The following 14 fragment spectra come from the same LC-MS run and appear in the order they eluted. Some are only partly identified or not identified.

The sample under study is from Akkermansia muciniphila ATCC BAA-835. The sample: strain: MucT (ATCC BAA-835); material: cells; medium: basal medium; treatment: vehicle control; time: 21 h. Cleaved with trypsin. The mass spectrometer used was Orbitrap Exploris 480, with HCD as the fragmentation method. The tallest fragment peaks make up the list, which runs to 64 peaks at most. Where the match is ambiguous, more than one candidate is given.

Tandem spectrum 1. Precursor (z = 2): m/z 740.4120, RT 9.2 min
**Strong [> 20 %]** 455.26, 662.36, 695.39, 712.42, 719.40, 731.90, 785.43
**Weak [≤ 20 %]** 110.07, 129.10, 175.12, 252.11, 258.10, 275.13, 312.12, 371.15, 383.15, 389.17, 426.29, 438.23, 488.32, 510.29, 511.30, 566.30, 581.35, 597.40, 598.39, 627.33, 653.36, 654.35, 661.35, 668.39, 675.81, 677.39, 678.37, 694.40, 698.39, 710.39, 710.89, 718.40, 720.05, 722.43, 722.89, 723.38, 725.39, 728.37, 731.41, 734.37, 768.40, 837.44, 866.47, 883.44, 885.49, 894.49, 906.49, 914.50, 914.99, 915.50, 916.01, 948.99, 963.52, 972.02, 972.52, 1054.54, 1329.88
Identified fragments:
precursor-NH3++ 731.90
y8+ 785.43
b6+ 695.39
y13++ 662.36
precursor-H2O++ 731.41
b6-NH3+ 678.37
y1+ 175.12
b13++ 653.36
y11+ 1054.54
y9-NH3+ 883.44
b6-H2O+ 677.39
b3+ 426.29
y8-NH3+ 768.40
Proposed peptides:
1. RLRPGDPATAAQAR - 90%
Cleavages seen: 4 of 13; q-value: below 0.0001; Source protein: DNA-directed RNA polymerase subunit beta (rpoB, B2UQY2); Position in protein: 301-314

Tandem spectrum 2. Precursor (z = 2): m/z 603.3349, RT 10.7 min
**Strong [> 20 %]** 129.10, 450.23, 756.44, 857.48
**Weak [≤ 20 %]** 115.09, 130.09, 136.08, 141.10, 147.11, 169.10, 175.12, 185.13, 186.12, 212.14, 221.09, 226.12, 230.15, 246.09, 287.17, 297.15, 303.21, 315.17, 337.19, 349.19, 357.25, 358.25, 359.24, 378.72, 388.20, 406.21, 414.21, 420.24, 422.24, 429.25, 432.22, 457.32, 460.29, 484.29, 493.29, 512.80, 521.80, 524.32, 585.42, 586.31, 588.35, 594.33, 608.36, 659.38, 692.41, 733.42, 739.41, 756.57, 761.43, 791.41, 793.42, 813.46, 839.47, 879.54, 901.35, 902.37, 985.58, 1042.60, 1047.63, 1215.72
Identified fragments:
y7+ 756.44
y8+ 857.48
b4+ 450.23
internal GK 186.12
b3+ 349.19
y8-H2O+ 839.47
immonium Y 136.08
precursor-H2O++ 594.33
y9++ 493.29
y1+ 175.12
y10++ 521.80
y7++ 378.72
y6+ 659.38
b4-H2O+ 432.22
y8++ 429.25
y5+ 588.35
y10+ 1042.60
y4+ 460.29
y10-H2O++ 512.80
internal PA 169.10
y7-NH3+ 739.41
y8-H2O++ 420.24
internal GKT 287.17
internal KT 230.15
internal AL 185.13
internal PA-CO 141.10
y9+ 985.58
y9-H2O++ 484.29
a4+ 422.24
b2+ 221.09
internal KT-H2O 212.14
y3+ 359.24
Proposed peptides:
1. YGKTPAQTALR - 99%
Cleavages seen: 9 of 10; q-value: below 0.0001; Source protein: 2,5-didehydrogluconate reductase (Amuc_1800, B2UN07); Position in protein: 206-216

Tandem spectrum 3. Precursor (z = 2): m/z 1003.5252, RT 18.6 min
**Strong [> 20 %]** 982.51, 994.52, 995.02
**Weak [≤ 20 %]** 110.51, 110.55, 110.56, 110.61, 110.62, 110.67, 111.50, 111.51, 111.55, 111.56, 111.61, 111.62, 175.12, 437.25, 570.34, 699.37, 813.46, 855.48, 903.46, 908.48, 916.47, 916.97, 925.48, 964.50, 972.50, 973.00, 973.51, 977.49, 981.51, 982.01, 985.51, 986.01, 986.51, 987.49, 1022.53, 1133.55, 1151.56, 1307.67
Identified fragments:
precursor-NH3++ 995.02
precursor-H2O++ 994.52
b15++ M+1 916.97
b15++ 916.47
y3+ 437.25
y1+ 175.12
b6+ 699.37
b7+ 855.48
y8+ 1022.53
y10+ 1307.67
b5+ 570.34
y9+ 1151.56
y9-H2O+ 1133.55
y7+ 908.48
Proposed peptides:
1. QTAIRERENQLTEVYR - 90%
Cleavages seen: 7 of 15; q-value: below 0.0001; Source protein: Uncharacterized protein (Amuc_1473, B2UL22); Position in protein: 259-274

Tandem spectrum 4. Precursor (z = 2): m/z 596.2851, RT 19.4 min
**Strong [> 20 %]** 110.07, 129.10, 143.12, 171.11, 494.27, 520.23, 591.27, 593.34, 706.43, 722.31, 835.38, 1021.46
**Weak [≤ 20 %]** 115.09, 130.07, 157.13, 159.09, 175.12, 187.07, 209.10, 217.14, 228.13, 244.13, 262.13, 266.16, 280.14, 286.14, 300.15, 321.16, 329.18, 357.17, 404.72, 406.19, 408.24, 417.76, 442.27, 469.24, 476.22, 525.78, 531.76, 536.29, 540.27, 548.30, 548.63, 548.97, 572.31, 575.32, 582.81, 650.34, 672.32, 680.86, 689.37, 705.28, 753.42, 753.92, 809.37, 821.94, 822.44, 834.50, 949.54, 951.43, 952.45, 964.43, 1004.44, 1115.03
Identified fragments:
y9+ 1021.46
y6+ 722.31
a2+ 143.12
y5+ 591.27
y7+ 835.38
b2+ 171.11
y4+ 520.23
internal GEL 300.15
b3+ 228.13
y1+ 175.12
internal GE 187.07
b4+ 357.17
y8+ 964.43
a4+ 329.18
internal VGE 286.14
y3+ 406.19
y6-NH3+ 705.28
Proposed peptides:
1. AVGELMANQCR - 99%
Cleavages seen: 8 of 10; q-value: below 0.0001; Source protein: DNA-directed RNA polymerase subunit beta (rpoB, B2UQY2); Position in protein: 387-397

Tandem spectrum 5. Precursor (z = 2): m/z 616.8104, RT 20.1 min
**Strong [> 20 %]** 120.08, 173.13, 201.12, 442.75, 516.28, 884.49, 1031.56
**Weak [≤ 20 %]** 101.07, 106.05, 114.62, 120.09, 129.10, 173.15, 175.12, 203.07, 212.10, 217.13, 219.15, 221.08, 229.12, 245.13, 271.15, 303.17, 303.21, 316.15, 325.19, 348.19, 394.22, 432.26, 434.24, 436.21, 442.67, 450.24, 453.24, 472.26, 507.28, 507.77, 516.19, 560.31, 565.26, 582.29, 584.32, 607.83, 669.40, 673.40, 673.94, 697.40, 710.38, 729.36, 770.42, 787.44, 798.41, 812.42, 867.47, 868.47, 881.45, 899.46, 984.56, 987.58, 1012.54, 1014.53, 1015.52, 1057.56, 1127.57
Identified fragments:
b8+ 899.46
b7+ 812.42
y2+ 221.08
b6+ 697.40
b8-H2O+ 881.45
b9+ 1012.54
y2-H2O+ 203.07
b5+ 584.32
b8++ 450.24
a6+ 669.40
y3-H2O+ 316.15
y1+ 106.05
b10+ 1127.57
Proposed peptides:
1. INREAIDSLDS - 90%
Cleavages seen: 6 of 10; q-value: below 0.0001; Source protein: ATP synthase subunit b (atpF, B2UNX8); Position in protein: 165-175
Apparently also in the isolation window: TVFPNLQEKR (2+), giving y1+ 175.12, b2+ 201.12, y2+ 303.21, b3+ 348.19, y3+ 432.26, y4+ 560.31, y5+ 673.40, y6+ 787.44, y7+ 884.49, y8+ 1031.56, b9+ 1057.56

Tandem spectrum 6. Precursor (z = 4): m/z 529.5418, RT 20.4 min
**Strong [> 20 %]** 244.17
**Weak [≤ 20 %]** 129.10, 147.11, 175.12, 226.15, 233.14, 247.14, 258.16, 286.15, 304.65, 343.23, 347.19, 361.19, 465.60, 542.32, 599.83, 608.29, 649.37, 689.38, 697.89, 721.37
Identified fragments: none
Proposed peptides: unidentified

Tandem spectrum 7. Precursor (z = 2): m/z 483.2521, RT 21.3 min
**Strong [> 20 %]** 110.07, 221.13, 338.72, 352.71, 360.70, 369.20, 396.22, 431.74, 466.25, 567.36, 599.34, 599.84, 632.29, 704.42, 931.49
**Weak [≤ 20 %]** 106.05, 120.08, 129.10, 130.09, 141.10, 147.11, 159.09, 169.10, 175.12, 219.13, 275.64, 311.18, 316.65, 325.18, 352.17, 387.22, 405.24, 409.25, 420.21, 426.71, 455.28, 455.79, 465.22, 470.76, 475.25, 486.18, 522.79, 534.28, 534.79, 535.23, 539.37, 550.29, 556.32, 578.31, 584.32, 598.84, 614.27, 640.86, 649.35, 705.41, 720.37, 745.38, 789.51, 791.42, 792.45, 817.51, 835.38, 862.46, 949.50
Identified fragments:
y5++ 369.20
y1+ 175.12
y6-NH3+ 835.38
y4-NH3+ 534.28
immonium W 159.09
y6++ 426.71
Proposed peptides:
1. LDWGRYR - 90%
Cleavages seen: 3 of 6; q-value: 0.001; Source protein: TolC family protein (Amuc_0354, B2UMY7); Position in protein: 244-250
Apparently also in the isolation window: PRLSIHLPDGSEK (3+), giving y1+ 147.11, y4+ 420.21, b5+ 567.36, y6+ 632.29, b6+ 704.42, y7+ 745.38, b7+ 817.51

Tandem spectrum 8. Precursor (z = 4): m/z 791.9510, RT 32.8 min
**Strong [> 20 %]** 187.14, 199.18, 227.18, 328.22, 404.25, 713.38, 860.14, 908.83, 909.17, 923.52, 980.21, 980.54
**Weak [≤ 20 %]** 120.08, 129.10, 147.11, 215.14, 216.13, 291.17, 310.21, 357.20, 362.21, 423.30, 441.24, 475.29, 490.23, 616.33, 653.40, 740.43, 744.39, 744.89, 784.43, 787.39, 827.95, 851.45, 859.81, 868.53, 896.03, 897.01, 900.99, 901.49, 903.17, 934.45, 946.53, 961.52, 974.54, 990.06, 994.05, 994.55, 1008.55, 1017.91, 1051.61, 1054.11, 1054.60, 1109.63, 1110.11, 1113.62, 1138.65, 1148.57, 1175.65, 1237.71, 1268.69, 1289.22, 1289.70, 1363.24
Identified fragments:
y28+++ M+1 980.54
a2+ 199.18
y26+++ M+1 909.17
y9+ 923.52
y28+++ 980.21
y7+ 713.38
b2+ 227.18
y26+++ 908.83
y25+++ M+1 860.14
internal IT-CO 187.14
b3+ 328.22
y4+ 404.25
b3-H2O+ 310.21
internal IT 215.14
y25+++ 859.81
y1-H2O+ 129.10
y11+ 1138.65
y17++ 896.03
y19++ 990.06
y27+++ 946.53
y12+ 1237.71
b4-H2O+ 423.30
immonium F 120.08
y10+ 1051.61
y29+++ 1017.91
y7++ 357.20
y2-H2O+ 216.13
internal PTNKLV 653.40
y3+ 291.17
y25++ 1289.22
y6+ 616.33
y20++ 1054.11
y22++ 1175.65
internal TLF 362.21
internal PTNK 441.24
y1+ 147.11
internal ITLF 475.29
y21-NH3++ 1109.63
Proposed peptides:
1. IITLFGGLDQKGMPTNKLVSKPLPPDLGSK - 99%
Cleavages seen: 18 of 29; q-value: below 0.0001; Source protein: Uncharacterized protein (Amuc_0174, B2ULX4); Position in protein: 115-144

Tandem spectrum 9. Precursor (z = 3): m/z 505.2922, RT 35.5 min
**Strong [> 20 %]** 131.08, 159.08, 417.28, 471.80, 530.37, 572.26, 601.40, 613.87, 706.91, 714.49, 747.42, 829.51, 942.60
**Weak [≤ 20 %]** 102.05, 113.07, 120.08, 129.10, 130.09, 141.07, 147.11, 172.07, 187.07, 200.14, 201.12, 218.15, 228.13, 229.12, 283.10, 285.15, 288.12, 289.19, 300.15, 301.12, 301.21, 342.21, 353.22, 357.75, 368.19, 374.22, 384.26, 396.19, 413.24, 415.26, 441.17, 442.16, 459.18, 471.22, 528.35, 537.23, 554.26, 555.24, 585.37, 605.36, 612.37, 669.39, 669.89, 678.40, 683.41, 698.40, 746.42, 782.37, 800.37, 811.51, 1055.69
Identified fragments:
y8+ 829.51
b2+ 159.08
y9+ 942.60
y6+ 601.40
y7+ 714.49
a2+ 131.08
y12++ 613.87
y9++ 471.80
y14++ 706.91
y5+ 530.37
y4+ 417.28
b6+ 572.26
y8++ 415.26
y13++ 678.40
internal GE 187.07
y7++ 357.75
internal GNL 285.15
immonium E 102.05
y3+ 289.19
y1-H2O+ 129.10
y10++ 528.35
internal GN 172.07
internal EGN 301.12
b6-NH3+ 555.24
b8+ 800.37
b6-H2O+ 554.26
b3+ 288.12
internal EGN-H2O 283.10
y1+ 147.11
y13-H2O++ M+1 669.89
y10+ 1055.69
b5+ 459.18
b5-NH3+ 442.16
y13-H2O++ 669.39
internal LDLA 413.24
internal DLA 300.15
y2+ 218.15
y2-NH3+ 201.12
y6++ 301.21
y14-NH3++ 698.40
internal LD 229.12
b8-H2O+ 782.37
y11++ 585.37
y2-H2O+ 200.14
internal AIKA 384.26
b2-H2O+ 141.07
y1-NH3+ 130.09
b5-H2O+ 441.17
internal NL 228.13
y8-H2O+ 811.51
y12-NH3++ 605.36
Proposed peptides:
1. TGEGNLLDLAIKAAK - 99%
Cleavages seen: 14 of 14; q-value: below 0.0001; Source protein: methylmalonyl-CoA mutase (Amuc_1983, B2UNS8); Position in protein: 512-526

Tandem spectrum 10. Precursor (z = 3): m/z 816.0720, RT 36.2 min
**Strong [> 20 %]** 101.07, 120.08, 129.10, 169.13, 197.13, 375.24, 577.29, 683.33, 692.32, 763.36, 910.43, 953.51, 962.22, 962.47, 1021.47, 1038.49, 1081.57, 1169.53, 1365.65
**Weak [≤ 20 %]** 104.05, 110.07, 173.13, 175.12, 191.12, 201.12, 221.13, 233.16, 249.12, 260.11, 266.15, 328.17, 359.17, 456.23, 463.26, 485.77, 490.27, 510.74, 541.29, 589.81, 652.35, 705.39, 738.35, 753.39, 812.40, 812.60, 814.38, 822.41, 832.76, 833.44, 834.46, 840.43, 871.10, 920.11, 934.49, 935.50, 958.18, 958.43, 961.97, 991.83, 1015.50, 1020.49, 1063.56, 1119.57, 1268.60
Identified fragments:
y8+ 910.43
y10+ 1169.53
y7+ 763.36
b9+ 1081.57
y9+ 1038.49
internal PV-CO 169.13
y12+ 1365.65
immonium F 120.08
y17-H2O++ 962.47
y5+ 577.29
y6+ 692.32
internal PV 197.13
immonium Q 101.07
y12++ 683.33
b8+ 953.51
y3+ 375.24
y9-NH3+ 1021.47
b9++ 541.29
internal QPVM 456.23
y1+ 175.12
b7+ 840.43
internal MQ 260.11
a2+ 221.13
b9-H2O+ 1063.56
immonium M 104.05
b10++ 589.81
y11+ 1268.60
b2+ 249.12
b6+ 753.39
b8-H2O+ 935.50
b7-H2O+ 822.41
internal PVM 328.17
b5+ 652.35
y9-H2O++ 510.74
b3-H2O+ 359.17
y13-H2O++ 738.35
internal SL 201.12
y4+ 490.27
internal SL-CO 173.13
Proposed peptides:
1. FTQKFTSLQPVMQFADSDSLR - 99%
Cleavages seen: 16 of 20; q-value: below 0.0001; Source protein: oligopeptidase A (Amuc_2167, B2UPU6); Position in protein: 218-238

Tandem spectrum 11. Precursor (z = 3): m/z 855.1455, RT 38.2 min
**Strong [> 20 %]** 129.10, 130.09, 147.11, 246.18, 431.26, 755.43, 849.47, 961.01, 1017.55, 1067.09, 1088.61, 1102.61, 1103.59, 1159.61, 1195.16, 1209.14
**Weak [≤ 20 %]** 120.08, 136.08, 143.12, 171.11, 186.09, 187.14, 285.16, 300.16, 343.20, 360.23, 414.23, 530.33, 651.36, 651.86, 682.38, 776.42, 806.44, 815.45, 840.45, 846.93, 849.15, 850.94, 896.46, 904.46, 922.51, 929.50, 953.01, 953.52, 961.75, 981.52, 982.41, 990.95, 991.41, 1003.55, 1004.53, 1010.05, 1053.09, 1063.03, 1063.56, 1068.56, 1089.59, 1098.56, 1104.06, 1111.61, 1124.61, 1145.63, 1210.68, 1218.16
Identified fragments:
b20++ 1017.55
b19++ 961.01
b22++ 1102.61
b21++ 1067.09
y1+ 147.11
y1-H2O+ 129.10
y22+++ 755.43
precursor-NH3+++ 849.47
y2+ 246.18
y1-NH3+ 130.09
y21-NH3++ 1088.61
y4+ 431.26
b18++ 904.46
y3+ 360.23
b2+ 171.11
a2+ 143.12
y3-NH3+ 343.20
y5+ 530.33
b3+ 300.16
y4-NH3+ 414.23
internal VAN 285.16
internal NA 186.09
Proposed peptides:
1. AVEAPLRQLACNAGREGALIVANVK - 90%
Cleavages seen: 9 of 24; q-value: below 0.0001; Source protein: Chaperonin GroEL (groEL, B2UKV8); Position in protein: 444-468

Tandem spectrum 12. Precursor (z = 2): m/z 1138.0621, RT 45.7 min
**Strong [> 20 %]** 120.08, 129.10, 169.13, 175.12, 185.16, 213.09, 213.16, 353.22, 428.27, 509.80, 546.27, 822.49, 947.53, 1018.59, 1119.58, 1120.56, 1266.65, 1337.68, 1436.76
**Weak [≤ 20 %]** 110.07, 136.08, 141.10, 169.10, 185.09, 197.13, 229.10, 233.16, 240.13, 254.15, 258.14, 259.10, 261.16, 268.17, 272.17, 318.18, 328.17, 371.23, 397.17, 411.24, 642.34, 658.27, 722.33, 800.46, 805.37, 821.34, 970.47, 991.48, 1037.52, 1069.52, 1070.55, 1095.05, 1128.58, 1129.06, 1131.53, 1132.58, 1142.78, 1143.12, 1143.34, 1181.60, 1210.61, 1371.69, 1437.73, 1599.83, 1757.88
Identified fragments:
y12+ 1337.68
y1+ 175.12
y10+ 1119.58
y11+ 1266.65
immonium F 120.08
y13+ 1436.76
y8+ 947.53
y14+ 1599.83
internal VAF 318.18
immonium Y 136.08
y7+ 800.46
y16+ 1757.88
b9-H2O+ 821.34
b8-H2O+ 658.27
b3+ 259.10
Proposed peptides:
1. SGNATSGTYVAFGDFGLQVLDR - 90%
Cleavages seen: 10 of 21; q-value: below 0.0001; Source protein: Large ribosomal subunit protein uL16 (rplP, B2UMT2); Position in protein: 19-40

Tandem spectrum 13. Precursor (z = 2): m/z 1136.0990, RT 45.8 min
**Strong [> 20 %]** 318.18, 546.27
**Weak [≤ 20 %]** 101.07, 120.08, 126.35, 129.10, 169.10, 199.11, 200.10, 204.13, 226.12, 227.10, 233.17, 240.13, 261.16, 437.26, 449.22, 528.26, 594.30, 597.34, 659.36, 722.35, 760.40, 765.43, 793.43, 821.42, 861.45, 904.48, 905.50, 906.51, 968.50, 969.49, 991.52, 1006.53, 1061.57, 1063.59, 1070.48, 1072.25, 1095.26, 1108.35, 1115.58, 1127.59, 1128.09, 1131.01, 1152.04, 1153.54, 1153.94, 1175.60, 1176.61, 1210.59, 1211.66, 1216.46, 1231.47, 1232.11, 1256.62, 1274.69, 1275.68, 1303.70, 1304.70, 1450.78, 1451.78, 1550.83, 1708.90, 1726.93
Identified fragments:
y6+ 546.27
b3+ 318.18
b2+ 261.16
a2+ 233.17
immonium F 120.08
precursor-NH3++ M+1 1128.09
y1-H2O+ 129.10
y7+ 659.36
b7+ 821.42
y9+ 861.45
y14+ 1450.78
precursor-NH3++ 1127.59
y8+ 760.40
y5+ 449.22
b6+ 722.35
y11+ 1061.57
y12+ 1175.60
y13+ 1303.70
immonium Q 101.07
a7+ 793.43
b5+ 594.30
y2+ 204.13
b8+ 968.50
b15-NH3+ 1708.90
Proposed peptides:
1. FLGFEQVFKNSLTTLPMGGGK - 99%
Cleavages seen: 14 of 20; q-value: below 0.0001; Source protein: Glutamate dehydrogenase (Amuc_2051, B2UP90); Position in protein: 107-127

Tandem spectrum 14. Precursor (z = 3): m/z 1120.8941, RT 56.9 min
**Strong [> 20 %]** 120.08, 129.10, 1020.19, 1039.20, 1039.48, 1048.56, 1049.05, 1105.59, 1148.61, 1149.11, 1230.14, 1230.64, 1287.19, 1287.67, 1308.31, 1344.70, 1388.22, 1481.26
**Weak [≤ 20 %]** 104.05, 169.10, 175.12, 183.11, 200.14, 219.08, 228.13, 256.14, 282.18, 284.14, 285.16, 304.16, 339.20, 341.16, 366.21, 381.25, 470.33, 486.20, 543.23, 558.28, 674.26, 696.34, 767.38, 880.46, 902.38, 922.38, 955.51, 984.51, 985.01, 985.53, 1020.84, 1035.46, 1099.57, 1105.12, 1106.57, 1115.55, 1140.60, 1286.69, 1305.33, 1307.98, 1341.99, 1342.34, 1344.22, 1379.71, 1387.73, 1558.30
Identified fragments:
y22++ M+1 1230.64
y21++ M+1 1149.11
y21++ 1148.61
y19++ 1048.56
y22++ 1230.14
immonium F 120.08
y25++ 1387.73
y23++ 1286.69
y17++ M+1 985.01
y24++ 1344.22
internal PWSD 486.20
y10++ 558.28
y10+ 1115.55
y17++ 984.51
y1+ 175.12
y2+ 304.16
a2+ 219.08
immonium M 104.05
internal GPW 341.16
b8+ 902.38
b6+ 674.26
Proposed peptides:
1. DMGPWSDLYSLGATFYSLLKGFAPPRGEER - 90%
Cleavages seen: 10 of 29; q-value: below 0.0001; Source protein: non-specific serine/threonine protein kinase (Amuc_1421, B2UKX1); Position in protein: 251-280